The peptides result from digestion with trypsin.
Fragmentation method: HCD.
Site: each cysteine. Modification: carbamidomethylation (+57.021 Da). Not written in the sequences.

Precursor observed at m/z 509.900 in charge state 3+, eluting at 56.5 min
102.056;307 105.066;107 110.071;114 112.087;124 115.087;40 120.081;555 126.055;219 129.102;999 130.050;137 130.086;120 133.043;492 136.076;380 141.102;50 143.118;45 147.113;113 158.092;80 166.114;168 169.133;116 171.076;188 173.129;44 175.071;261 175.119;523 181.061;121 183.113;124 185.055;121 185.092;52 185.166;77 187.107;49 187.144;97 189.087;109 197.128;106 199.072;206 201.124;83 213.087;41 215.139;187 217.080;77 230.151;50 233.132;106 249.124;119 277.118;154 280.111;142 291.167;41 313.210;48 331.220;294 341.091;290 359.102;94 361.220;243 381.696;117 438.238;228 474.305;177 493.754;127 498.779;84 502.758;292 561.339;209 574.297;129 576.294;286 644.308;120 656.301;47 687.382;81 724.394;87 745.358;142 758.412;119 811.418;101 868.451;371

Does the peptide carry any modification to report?
No.

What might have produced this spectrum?
ESCFELTSQDRR (secure)

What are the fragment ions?
y1 at 175.12, y2 at 331.22, y2^2 at 166.11, y4 at 574.30, y6^2 at 381.70, y7^2 at 438.24, y8^2 at 502.76, y9^2 at 576.29, y10^2 at 656.30, b2 at 217.08, y1-NH3 at 158.09, y2-H2O at 313.21, y5-NH3 at 644.31, y6-NH3 at 745.36, y8-H2O^2 at 493.75, b2-H2O at 199.07, b3-H2O at 359.10, a1 at 102.06, a2 at 189.09, Imm-R-NH3 at 112.09, Imm-F at 120.08, Imm-C(cam) at 133.04